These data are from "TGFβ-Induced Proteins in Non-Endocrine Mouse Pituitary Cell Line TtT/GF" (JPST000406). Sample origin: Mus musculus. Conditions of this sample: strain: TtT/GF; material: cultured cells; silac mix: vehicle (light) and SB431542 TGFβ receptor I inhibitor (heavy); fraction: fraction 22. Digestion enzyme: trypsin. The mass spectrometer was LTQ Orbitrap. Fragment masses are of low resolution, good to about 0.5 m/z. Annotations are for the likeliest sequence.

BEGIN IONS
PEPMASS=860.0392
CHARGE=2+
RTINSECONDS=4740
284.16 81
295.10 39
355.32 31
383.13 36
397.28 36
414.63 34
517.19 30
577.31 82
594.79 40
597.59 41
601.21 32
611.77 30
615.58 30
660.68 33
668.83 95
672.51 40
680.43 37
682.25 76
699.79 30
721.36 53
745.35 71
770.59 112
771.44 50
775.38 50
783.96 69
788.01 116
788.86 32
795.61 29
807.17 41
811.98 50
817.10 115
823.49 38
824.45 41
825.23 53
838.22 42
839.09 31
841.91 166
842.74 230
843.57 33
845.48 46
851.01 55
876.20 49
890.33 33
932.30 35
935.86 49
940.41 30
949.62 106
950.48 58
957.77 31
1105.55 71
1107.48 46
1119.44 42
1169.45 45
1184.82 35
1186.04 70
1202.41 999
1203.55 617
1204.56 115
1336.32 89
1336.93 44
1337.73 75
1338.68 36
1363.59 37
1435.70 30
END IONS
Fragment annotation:
721.36  y6
949.62  y8 +PM
1105.55  y10 +GV
1202.41  y11 +P
1336.93  y12 +K(+6)
668.83  y12++
284.16  b3 +VAI
383.13  b4 +V
517.19  b5 +K(+6)
770.59  b8 +PGV
355.32  a4
851.01  parent-H2O++
771.44  b8 isotope
950.48  y8 isotope
1203.55  y11 isotope
Top hit: VAIVK(+6)PGVPMEIVLNK(+6)
P(correct): 0.99
PTMs: a heavy SILAC label on K5 and a heavy SILAC label on K16 | Calculated monoisotopic mass: 1718.0567 Da | Mass error: +4.2 ppm | Explained intensity: 48% | Backbone bonds with an ion: 6 of 15 | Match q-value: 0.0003 | Neutral mass: 1718.064 Da